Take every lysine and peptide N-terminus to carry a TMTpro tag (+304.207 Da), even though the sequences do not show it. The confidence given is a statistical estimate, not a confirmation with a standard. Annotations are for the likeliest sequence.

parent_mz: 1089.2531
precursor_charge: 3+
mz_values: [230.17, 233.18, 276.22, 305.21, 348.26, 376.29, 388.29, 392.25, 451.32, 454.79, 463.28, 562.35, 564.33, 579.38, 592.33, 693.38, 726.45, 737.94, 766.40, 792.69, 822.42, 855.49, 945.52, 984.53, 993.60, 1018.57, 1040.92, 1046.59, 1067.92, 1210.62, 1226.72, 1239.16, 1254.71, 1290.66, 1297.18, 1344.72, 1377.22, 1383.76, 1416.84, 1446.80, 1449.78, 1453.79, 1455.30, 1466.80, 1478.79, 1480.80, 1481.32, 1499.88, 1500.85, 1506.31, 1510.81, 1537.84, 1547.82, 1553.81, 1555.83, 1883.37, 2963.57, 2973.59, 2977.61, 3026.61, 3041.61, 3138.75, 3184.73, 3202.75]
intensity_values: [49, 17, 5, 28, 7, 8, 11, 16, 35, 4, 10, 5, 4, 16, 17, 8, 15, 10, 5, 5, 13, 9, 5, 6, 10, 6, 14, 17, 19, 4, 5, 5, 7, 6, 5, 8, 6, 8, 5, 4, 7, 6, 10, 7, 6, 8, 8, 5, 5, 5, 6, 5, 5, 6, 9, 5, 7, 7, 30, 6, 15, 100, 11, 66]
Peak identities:
451.32: y1
579.38: y2
726.45: y3
855.49: y4
984.53: y5
1416.84: y6
392.25: b1
463.28: b2
592.33: b3
693.38: b4
822.42: b5
1254.71: b6
1383.76: b7
562.35: y2-17
1499.88: y7-64
1466.80: b8-64
1537.84: b9-64
564.33: a3
1226.72: a6
1067.92: parent-64^3
305.21: cleaved tag
Best hit: SAETEKEM[Oxidation]ATM[Oxidation]KEEFQK (high)
Molecular formula: C116[13C]28H237N25[15N]8O46S2
Calculated mass: 3264.7364 Da
Precursor mass error: +0.3 ppm
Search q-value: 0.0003
Order not fixed by the main ion series: M8-M11

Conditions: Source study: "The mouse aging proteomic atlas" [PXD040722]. Organism of origin: Mus musculus. Sample details: strain: C57BL/6J; genotype: wild type; mixed in run: ages 6, 15, 24 and 30 months. Digest: trypsin. Instrument = Orbitrap Fusion Lumos.